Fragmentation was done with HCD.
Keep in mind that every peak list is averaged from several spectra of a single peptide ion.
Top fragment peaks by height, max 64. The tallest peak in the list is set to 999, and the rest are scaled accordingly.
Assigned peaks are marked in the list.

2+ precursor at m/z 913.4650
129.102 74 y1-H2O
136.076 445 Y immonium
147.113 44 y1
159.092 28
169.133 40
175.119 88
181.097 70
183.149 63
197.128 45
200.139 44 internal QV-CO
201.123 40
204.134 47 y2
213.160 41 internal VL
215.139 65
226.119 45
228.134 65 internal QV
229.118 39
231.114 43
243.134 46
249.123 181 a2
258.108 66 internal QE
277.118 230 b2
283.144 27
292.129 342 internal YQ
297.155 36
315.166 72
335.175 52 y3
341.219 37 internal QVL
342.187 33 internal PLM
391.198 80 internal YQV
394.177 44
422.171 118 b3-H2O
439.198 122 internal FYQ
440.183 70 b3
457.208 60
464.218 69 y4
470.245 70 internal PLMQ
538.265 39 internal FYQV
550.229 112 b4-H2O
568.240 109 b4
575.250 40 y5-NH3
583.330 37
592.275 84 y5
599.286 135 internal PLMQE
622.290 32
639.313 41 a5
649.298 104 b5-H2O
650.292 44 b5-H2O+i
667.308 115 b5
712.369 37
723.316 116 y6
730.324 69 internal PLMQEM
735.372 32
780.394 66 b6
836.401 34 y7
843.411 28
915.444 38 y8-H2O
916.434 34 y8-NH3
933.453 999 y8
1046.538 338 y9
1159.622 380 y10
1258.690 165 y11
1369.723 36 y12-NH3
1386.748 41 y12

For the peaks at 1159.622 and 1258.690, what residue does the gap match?
Subtraction gives 99.068, which matches the residue mass of valine (V) (99.068).

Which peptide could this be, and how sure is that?
EFYQVLLPLMQEMGK [99%]